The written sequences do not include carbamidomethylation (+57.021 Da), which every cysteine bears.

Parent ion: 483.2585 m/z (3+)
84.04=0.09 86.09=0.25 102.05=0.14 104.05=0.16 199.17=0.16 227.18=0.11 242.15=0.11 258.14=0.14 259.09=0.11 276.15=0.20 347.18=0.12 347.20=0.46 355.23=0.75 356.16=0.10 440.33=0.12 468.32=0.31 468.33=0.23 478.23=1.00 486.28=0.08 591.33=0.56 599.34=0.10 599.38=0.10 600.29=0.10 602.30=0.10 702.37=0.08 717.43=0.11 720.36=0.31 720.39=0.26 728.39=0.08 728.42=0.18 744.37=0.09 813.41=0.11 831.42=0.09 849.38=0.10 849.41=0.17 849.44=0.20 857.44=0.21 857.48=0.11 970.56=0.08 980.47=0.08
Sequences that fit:
#1 LIQLMEEIMAEK 99%
Formula: C63H110N14O20S2
Calculated monoisotopic mass: 1446.7462 Da
Precursor error: +5.1 ppm
Bond coverage: 9 of 11
Source protein: Probable ATP-dependent RNA helicase DDX17 (DDX17, Q92841)
Protein positions: 406-417
Protein's organism: Homo sapiens
Stretches of unproven order: E11-K12
Peak identities:
ion	m/z
b2	227.18
int. IQ	242.15
y2-H2O	258.14
y2	276.15
y3	347.20
b3	355.23
a4	440.33
b4	468.32
y4	478.23
int. IQLM	486.28
y5	591.33
y10-H2O++	602.30
y6	720.36
b6	728.39
y7	849.41
b7	857.44

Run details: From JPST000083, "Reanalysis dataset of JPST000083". Material from Homo sapiens was analysed. iPSC protein digest analysed without prefractionation on a two-meter monolithic silica C18 capillary column coupled to a TripleTOF 5600; data searched with ProteinPilot, X!Tandem and Comet against UniProt/Swiss-Prot human. Sample details: strain: 414C2 induced pluripotent stem cell line; material: cells. The protease here was trypsin. Recorded on TripleTOF 5600.